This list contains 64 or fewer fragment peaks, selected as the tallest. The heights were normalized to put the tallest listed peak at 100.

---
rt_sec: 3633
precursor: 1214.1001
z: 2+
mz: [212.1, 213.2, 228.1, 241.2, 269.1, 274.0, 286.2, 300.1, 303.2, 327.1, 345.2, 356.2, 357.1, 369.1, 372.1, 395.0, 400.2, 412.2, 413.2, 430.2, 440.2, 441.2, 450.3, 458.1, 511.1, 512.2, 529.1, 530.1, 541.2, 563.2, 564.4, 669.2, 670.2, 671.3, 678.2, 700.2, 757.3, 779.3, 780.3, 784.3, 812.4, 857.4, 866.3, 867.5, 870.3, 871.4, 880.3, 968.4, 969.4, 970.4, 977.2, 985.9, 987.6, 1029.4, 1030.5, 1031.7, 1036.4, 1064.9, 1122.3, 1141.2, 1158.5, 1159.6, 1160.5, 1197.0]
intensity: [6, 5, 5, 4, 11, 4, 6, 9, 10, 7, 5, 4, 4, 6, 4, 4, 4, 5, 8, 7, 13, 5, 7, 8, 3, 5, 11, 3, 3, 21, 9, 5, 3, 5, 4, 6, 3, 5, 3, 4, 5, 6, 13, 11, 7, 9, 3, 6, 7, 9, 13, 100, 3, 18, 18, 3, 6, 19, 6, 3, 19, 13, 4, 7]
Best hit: LADGTPNGMEGLLEYSTDLFKR, confident, 99%
Modified residues: none
Monoisotopic mass: 2426.1788 Da
Error: +2.8 ppm
Intensity explained: 53%
Bonds covered: 12 of 21
Precursor neutral mass: 2426.186 Da
Order taken from the database: L1-D3, G4-T5, P6-N7, G8-M9, E10-L13, K21-R22
Peak labels: 300.1 -> b3, 303.2 -> y2, 430.2 -> a5, 440.2 -> b5-18, 441.2 -> b5-18 13C, 450.3 -> y3, 458.1 -> b5, 563.2 -> y4, 669.2 -> b7, 678.2 -> y5, 779.3 -> y6, 857.4 -> b9, 866.3 -> y7, 968.4 -> b10-18, 969.4 -> b10-17, 985.9 -> y17^2+, 1029.4 -> y8, 1064.9 -> y19^2+, 1158.5 -> y9, 1159.6 -> y9 13C

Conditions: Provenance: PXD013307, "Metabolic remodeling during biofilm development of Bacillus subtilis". The sample was prepared from Bacillus subtilis subsp. subtilis NCIB 3610 = ATCC 6051 = DSM 10. Sample conditions: strain: NCIB 3610; material: pellicle biofilm cells; time: 28 h. Cleavage enzyme: trypsin. The fragments were produced by HCD. Fragment m/z values are accurate only to about 0.5.